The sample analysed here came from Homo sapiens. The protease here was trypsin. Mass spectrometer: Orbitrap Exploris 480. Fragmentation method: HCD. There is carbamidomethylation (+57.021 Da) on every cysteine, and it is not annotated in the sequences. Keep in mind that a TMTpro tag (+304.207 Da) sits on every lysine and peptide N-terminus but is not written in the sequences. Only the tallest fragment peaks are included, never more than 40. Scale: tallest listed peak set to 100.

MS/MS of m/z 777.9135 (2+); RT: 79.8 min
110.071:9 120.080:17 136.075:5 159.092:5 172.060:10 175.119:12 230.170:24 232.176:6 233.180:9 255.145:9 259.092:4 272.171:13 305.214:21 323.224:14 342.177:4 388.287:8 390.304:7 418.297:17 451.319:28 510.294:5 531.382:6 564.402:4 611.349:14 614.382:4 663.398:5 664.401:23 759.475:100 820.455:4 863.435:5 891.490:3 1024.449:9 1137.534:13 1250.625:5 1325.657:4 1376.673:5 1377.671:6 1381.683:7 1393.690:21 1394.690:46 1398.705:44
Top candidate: LICQ[Deamidated]ATGFSPR (confidence 99%)
Mods: deamidation on Q4
Formula: C62[13C]7H112N16[15N]2O20S
Calculated mass: 1553.8197 Da
Error: -4.6 ppm
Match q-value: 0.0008
Observed mass: 1553.812 Da
Stretches of unproven order: C3-Q4, T6-S9
Fragment assignments: 175.119 [y1 +R]; 272.171 [y2 +P]; 1024.449 [y9]; 1137.534 [y10 +I]; 418.297 [b1 +L]; 531.382 [b2 +I]; 820.455 [b4 +CQ[Deamidated]]; 891.490 [b5 +A]; 255.145 [y2-17]; 342.177 [y3-17]; 390.304 [a1]; 120.080 [F immonium]; 305.214 [cleaved tag]